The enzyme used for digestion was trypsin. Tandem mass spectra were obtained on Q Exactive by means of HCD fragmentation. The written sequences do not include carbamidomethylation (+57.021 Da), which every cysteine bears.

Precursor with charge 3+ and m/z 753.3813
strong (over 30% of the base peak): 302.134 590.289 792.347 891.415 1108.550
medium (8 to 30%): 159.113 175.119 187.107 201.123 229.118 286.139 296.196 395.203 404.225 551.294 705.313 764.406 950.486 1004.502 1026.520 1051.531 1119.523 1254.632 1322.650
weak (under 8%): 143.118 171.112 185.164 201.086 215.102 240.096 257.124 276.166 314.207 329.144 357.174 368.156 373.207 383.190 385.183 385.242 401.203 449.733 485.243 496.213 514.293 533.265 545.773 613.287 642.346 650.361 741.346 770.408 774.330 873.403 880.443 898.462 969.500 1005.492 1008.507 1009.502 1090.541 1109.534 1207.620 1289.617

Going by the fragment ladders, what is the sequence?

For precursor m/z 753.3813 and charge 3+: neutral mass 2257.122 Da.

With water plus a proton (19.018) as the starting point, the y ladder from the C-terminus reads:
y1 175.119: +156.101 = R
y2 276.166: +101.047 = T
y3 404.225: +128.059 = Q
y4 533.265: +129.040 = E
y5 590.289: +57.024 = G
y6 705.313: +115.024 = D
y7 792.347: +87.034 = S
y8 891.415: +99.068 = V
y9 1004.502: +113.087 = L/I
y10 1119.523: +115.021 = D
MH+ - last y ion: 1138.61 = a stretch that the mass alone does not identify

The b series is read from the N-terminus and starts from a proton (1.007):
b2 201.123: +200.116 = a gap that fits L/I + S, or T + V (order open)
b3 314.207: +113.084 = L/I
b4 385.242: +71.035 = A
b6 642.346: +257.104 = a gap that fits A + W, or E + Q (order open)
b7 770.408: +128.062 = Q
b8 898.462: +128.054 = Q
b9 969.500: +71.038 = A
b10 1026.520: +57.020 = G
b12 1254.632: +228.112 = a gap that fits D + L/I, or E + V, or M + P (order open)

From b 1026.520, y 1119.523 and the neutral mass: 113.09 = L/I

From these steps alone: [200.116]LA[257.104]QQAGLDLVSDGEQTR. L stands for leucine or isoleucine, which have the same mass.

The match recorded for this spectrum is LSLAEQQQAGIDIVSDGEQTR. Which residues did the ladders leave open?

200.116 Da is LS, whose residues add up to 200.116.
257.104 Da is EQ, whose residues add up to 257.101.
Total: 2257.119 Da calculated, 2257.122 Da from the precursor.

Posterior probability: 0.99
Labelled peaks: 143.118 int(GI-CO); 159.113 int(VS-CO); 171.112 int(GI); 175.119 y1+; 187.107 int(VS); 201.086 int(AE); 201.123 b2+; 229.118 int(ID); 257.124 int(QQ); 276.166 y2+; 286.139 int(GID); 296.196 b3-H2O+; 302.134 int(VSD); 314.207 b3+; 329.144 int(AEQ); 357.174 int(AGID); 385.183 int(QQQ); 385.242 b4+; 401.203 int(SLAE); 404.225 y3+; 533.265 y4+; 590.289 y5+; 642.346 b6+; 705.313 y6+; 770.408 b7+; 774.330 y7-H2O+; 792.347 y7+; 873.403 y8-H2O+; 880.443 b8-H2O+; 891.415 y8+; 898.462 b8+; 969.500 b9+; 1004.502 y9+; 1008.507 b10-H2O+; 1009.502 b10-NH3+; 1026.520 b10+; 1119.523 y10+; 1254.632 b12+